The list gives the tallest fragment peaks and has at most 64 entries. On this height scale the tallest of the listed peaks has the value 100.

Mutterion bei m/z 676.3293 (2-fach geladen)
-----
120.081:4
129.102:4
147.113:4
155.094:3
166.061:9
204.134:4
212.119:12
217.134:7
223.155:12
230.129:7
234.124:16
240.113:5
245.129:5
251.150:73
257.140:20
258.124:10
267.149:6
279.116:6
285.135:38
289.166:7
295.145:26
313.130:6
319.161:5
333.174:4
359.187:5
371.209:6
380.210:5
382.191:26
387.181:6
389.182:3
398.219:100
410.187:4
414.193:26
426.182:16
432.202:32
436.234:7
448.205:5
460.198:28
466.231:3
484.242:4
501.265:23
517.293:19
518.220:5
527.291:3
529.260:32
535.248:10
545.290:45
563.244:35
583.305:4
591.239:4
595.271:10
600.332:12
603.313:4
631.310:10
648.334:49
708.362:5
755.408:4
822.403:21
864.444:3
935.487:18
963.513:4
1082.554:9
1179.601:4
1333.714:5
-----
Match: DGPFLNIFDADK (prob. 0.90)
Molecular formula: C62H90N14O20
Calculated mass: 1350.6456 Da
Intensity explained: 10%
Precursor neutral mass: 1350.644 Da
Residues the ladder does not order: D1-G2, A10-D11
Fragment assignments: Imm-F 120.081; y1-H2O 129.102; y1 147.113; y3 333.174; y4 448.205; y5 595.271; y6 708.362; y7 822.403; y8 935.487; y9 1082.554; y10 1179.601

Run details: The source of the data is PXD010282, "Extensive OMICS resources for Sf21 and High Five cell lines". The study covers Spodoptera frugiperda and Trichoplusia ni. Sample details: strain: High Five; material: cells; extract: tryptic peptides, high pH reversed-phase prefractionated; method: MaxQuant Andromeda peak list, HCD FTMS. Enzymatic digestion was performed using trypsin. Fragments with a clear isotope pattern were recalculated as singly charged ions.